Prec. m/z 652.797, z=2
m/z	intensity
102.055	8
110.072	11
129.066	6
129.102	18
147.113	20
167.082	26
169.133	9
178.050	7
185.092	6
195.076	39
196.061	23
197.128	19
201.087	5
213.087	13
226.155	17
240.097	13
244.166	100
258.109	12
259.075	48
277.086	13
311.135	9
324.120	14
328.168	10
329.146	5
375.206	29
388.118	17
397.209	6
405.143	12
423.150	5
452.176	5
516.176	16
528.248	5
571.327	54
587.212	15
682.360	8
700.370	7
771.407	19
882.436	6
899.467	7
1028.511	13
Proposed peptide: EM[Oxidation]EQAEPVMPK, 99%
Mods: oxidation on M2; Share of listed intensity explained: 78%; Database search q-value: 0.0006; Source protein: Filamin-A (DPMN_032751, A0A9D4RKE0); Location: 356-366
Peak identities:
ion	m/z
y1+ +K	147.11
y2+ +P	244.17
y3+ +M	375.21
y5+ +PV	571.33
y6+ +E	700.37
y7+ +A	771.41
y8+ +Q	899.47
y9+ +E	1028.51
b2+ +EM[Oxidation]	277.09
y1-H2O+	129.10
y2-H2O+	226.16
y6-H2O+	682.36
y8-NH3+	882.44
b2-CH4SO+	213.09
b2-H2O+	259.08
b3-H2O+	388.12
b4-H2O+	516.18
b5-H2O+	587.21
a1+	102.06
internal PV-CO	169.13
internal PV	197.13
internal AE	201.09
internal EQ-H2O	240.10
internal EQ	258.11
internal EQA-H2O	311.14
internal PVM	328.17
internal EQA	329.15
internal AEPV	397.21
internal M[Oxidation]EQ	405.14

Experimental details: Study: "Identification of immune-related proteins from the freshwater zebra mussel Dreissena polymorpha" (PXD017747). Sampled organism(s): Dreissena polymorpha. Proteins were proteolysed with trypsin. Instrument used: Q Exactive HF.